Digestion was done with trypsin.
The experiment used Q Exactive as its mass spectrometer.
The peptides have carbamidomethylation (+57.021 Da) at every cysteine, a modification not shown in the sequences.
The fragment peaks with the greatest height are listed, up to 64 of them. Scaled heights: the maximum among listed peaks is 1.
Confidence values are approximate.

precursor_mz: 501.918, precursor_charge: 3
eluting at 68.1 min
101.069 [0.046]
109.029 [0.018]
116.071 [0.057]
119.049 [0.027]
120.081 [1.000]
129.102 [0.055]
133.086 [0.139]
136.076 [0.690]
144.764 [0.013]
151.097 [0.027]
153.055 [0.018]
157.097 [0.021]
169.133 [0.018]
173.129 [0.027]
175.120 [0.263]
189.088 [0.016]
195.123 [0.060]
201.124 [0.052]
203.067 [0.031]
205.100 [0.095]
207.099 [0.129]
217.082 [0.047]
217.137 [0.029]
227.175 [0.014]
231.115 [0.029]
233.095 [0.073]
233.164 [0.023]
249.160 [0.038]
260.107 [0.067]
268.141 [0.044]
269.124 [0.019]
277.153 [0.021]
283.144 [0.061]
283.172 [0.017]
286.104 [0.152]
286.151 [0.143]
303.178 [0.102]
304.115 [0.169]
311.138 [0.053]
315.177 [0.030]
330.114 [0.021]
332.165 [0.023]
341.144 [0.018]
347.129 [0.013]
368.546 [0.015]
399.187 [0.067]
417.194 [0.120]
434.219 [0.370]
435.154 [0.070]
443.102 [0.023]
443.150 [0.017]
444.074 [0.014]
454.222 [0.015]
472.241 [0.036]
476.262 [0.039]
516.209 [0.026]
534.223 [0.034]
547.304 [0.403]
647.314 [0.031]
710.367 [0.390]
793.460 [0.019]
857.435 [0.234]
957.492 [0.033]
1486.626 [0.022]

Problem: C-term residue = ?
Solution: The residue is arginine (R).

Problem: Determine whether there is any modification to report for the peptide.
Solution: No modification to report.

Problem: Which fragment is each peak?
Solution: y(1)+ +R (175.12), y(2)+ +Q (303.18), y(3)+ +M (434.22), y(4)+ +L (547.30), y(5)+ +Y (710.37), y(6)+ +F (857.44), b(2)+ +IS (201.12), b(4)+ +ES (417.19), b(6)+ +MV (647.31), y(2)-NH3+ (286.15), b(4)-H2O+ (399.19), a(2)+ (173.13), int. SE-CO (189.09), int. SE (217.08), int. MV (231.12), int. YL-CO (249.16), int. MQ (260.11), int. YL (277.15), int. FY-CO (283.14), int. SES-H2O (286.10), int. SES (304.12), int. FY (311.14), int. SESM (435.15), imm. F (120.08), imm. Y (136.08)

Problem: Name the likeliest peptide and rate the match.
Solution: ISESMVFYLMQR
Confidence: 85%
Lower-ranked matches: ISDTMVFYLMQR (5%)

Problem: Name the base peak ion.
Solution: m/z 120.081 is imm. F: the immonium ion of phenylalanine.

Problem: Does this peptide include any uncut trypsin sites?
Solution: The peptide contains none.

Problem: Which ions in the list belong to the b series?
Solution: b2, b4 and b6.